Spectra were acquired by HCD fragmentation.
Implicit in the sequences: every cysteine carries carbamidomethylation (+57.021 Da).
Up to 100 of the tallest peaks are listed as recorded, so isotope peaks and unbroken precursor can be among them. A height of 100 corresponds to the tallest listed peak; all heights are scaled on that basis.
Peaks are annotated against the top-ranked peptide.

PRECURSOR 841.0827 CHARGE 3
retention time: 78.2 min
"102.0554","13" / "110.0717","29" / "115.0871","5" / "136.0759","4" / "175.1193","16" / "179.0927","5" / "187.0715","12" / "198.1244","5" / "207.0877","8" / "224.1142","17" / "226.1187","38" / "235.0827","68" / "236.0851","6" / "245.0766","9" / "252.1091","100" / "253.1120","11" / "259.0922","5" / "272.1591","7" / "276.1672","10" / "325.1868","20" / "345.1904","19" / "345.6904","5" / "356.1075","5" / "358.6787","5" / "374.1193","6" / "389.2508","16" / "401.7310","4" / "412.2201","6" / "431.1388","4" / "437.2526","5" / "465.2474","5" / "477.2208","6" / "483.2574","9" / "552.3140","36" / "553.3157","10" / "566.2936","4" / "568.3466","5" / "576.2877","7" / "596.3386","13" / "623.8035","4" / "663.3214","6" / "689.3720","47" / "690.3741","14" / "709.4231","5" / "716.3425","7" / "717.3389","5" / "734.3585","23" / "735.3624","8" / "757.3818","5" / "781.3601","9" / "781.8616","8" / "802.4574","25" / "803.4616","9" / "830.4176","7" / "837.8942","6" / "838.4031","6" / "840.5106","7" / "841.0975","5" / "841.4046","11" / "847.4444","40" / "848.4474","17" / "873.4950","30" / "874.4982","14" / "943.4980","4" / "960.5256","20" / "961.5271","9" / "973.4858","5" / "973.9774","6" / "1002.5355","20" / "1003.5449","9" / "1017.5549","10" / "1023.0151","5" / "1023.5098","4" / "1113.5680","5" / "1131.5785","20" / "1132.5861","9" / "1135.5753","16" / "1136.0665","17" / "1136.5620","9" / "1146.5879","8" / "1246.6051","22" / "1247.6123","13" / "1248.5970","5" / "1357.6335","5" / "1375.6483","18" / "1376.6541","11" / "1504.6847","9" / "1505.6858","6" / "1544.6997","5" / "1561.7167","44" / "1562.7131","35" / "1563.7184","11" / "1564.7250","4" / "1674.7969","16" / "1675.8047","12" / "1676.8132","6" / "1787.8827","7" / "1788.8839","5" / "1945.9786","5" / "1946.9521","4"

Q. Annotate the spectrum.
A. imm. E (102.06); imm. H (110.07); imm. Y (136.08); y1 (175.12); int. GE (187.07); int. PQ-CO (198.12); a2 (224.11); int. PQ (226.12); b2-NH3 (235.08); b2-NH3 iso1 (236.09); int. ED (245.08); b2 (252.11); b2 iso1 (253.11); int. EE (259.09); int. SAL (272.16); y2 (276.17); int. PQV (325.19); y5++ (345.19); y5++ iso1 (345.69); int. EED-H2O (356.11); b7-H2O++ (358.68); int. EED (374.12); y3 (389.25); y6++ (401.73); int. PQVS (412.22); int. GEED (431.14); y7++ (437.25); b4 (477.22); int. PQVSA (483.26); y4 (552.31); y4 iso1 (553.32); y9++ (566.29); b5 (576.29); int. PQVSAL (596.34); y10++ (623.80); b6 (663.32); y5 (689.37); y5 iso1 (690.37); b7-H2O (716.34); b7 (734.36); b7 iso1 (735.36); y20+++ (757.38); y13++ (781.36); y13++ iso1 (781.86); y6 (802.46); y6 iso1 (803.46); b8-NH3 (830.42); y14++ (837.89); y14++ iso1 (838.40); b8 (847.44); b8 iso1 (848.45); y7 (873.50); y7 iso1 (874.50); b9-NH3 (943.50); b9 (960.53); b9 iso1 (961.53); y17++ (973.49); y8 (1002.54); y8 iso1 (1003.54); b10 (1017.55); y18++ (1023.02); y18++ iso1 (1023.51); y9-H2O (1113.57); y9 (1131.58); y9 iso1 (1132.59); y20++ (1135.58); b11 (1146.59); y10 (1246.61); y10 iso1 (1247.61); y11-H2O (1357.63); y11 (1375.65); y11 iso1 (1376.65); y12 (1504.68); y12 iso1 (1505.69); y13-NH3 (1544.70); y13 (1561.72); y13 iso1 (1562.71); y13 iso2 (1563.72); y13 iso3 (1564.73); y14 (1674.80); y14 iso1 (1675.80); y14 iso2 (1676.81); y15 (1787.88); y15 iso1 (1788.88)

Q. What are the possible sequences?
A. NHPQVSALLGEEDEEALHYLTR
Match confidence: confident, 99%
Not ruled out: -